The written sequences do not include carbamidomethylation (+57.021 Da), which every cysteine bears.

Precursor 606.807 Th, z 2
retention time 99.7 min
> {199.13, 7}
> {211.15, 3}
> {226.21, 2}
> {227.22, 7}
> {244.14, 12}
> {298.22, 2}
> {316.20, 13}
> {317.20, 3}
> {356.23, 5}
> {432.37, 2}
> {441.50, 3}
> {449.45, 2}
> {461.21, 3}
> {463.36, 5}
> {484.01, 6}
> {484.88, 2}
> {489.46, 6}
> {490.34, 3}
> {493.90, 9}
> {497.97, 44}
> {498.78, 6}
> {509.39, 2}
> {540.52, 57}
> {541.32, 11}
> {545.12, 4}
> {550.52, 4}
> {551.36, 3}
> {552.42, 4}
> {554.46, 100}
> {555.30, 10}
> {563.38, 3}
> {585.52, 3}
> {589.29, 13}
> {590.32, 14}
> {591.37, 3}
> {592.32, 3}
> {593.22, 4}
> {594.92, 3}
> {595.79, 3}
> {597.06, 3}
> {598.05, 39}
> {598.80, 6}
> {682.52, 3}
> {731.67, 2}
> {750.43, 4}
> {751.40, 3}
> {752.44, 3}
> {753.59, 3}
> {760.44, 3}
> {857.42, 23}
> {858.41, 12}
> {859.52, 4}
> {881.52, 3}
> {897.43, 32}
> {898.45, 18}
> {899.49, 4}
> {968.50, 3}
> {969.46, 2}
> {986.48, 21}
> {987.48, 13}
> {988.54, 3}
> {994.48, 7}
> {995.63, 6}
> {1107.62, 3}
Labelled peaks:
y3 +PLS: 316.20
y4 +F: 463.36
y6 +HC: 760.44
y7 +P: 857.42
y8 +E: 986.48
y8²⁺: 493.90
b2 +LL: 227.22
b3 +E: 356.23
b5 +PH: 590.32
b6 +C: 750.43
b7 +F: 897.43
b8 +P: 994.48
b8²⁺: 497.97
b9 +L: 1107.62
b9²⁺: 554.46
y3-H2O: 298.22
y8-H2O: 968.50
a2: 199.13
prec-H2O²⁺: 598.05
b5 13C: 591.37
y7 13C: 858.41
b7 13C: 898.45
y8 13C: 987.48
Peptide: LLEPHCFPLS (99%)
Theoretical neutral mass: 1211.6009 Da
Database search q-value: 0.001
Organism: Homo sapiens
Observed mass: 1211.599 Da
Specificity: one end was not made by the enzyme
Order not shown by the fragments: none

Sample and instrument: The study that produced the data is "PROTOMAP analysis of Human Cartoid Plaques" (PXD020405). Material from Homo sapiens was analysed. The enzyme used for digestion was trypsin. Acquired with CID fragmentation. Low-resolution MS/MS; allow 0.5 m/z on fragment masses.